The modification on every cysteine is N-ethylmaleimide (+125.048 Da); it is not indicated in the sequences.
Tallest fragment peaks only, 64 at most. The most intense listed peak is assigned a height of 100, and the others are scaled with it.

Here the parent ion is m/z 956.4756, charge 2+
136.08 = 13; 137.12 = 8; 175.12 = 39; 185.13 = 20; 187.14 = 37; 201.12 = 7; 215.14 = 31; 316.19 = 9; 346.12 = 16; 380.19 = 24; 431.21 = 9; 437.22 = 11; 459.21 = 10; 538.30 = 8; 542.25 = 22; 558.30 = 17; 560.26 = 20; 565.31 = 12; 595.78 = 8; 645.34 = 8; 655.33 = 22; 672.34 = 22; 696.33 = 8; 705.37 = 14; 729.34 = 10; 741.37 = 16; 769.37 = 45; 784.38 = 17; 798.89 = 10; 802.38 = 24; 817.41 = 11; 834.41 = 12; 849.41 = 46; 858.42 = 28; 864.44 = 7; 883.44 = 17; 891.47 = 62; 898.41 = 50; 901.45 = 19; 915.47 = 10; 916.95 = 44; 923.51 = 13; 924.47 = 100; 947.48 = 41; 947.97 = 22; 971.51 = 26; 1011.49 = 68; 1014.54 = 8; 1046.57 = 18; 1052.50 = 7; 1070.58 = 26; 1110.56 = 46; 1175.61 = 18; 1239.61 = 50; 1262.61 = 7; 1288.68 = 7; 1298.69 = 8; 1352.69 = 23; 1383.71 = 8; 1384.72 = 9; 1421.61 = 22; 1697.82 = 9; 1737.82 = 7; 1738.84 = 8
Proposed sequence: TLTDELEVIEGM[Oxidation]KFDR - 99%
Formula: C82H134N20O30S
Mass error: +3.7 ppm
Backbone bonds with an ion: 12 of 15
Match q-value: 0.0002
From protein: Heat shock protein 60A (Hsp60A, O02649)
Protein positions: 202-217
Protein's organism: Drosophila melanogaster
Observed mass: 1910.937 Da
Stretches of unproven order: T1-L2, G11-M12, F14-D15
Assigned peaks:
175.12 → y(1)
187.14 → a(2)
215.14 → b(2)
316.19 → b(3)
346.12 → int(TDE)
431.21 → b(4)
437.22 → y(3)
459.21 → int(LTDE)
542.25 → b(5)-H2O
560.26 → b(5)
565.31 → y(4)
655.33 → b(6)-H2O
705.37 → y(6)-CH4SO
741.37 → y(12)^2
769.37 → y(6)
784.38 → b(7)-H2O
798.89 → y(13)^2
802.38 → b(7)
817.41 → y(14)-CH4SO^2
834.41 → y(7)-CH4SO
849.41 → y(14)^2
883.44 → b(8)-H2O
898.41 → y(7)
901.45 → b(8)
924.47 → prec-CH4SO^2
947.97 → prec-NH3^2
1011.49 → y(8)
1014.54 → b(9)
1046.57 → y(9)-CH4SO
1110.56 → y(9)
1175.61 → y(10)-CH4SO
1239.61 → y(10)
1288.68 → y(11)-CH4SO
1352.69 → y(11)
1697.82 → y(14)
1737.82 → b(15)

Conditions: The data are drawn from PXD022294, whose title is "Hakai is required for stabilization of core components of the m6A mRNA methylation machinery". Organism of origin: Drosophila melanogaster. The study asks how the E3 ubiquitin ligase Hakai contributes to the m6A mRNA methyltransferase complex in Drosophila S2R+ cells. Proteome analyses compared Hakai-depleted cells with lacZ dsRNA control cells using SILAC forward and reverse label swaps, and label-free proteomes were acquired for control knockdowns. Sample details: strain: S2R+; material: cells; silac mix: Hakai knockdown (heavy) vs lacZ control knockdown (light), forward. Proteolysis: trypsin. Instrument and fragmentation method: Q Exactive Plus, HCD.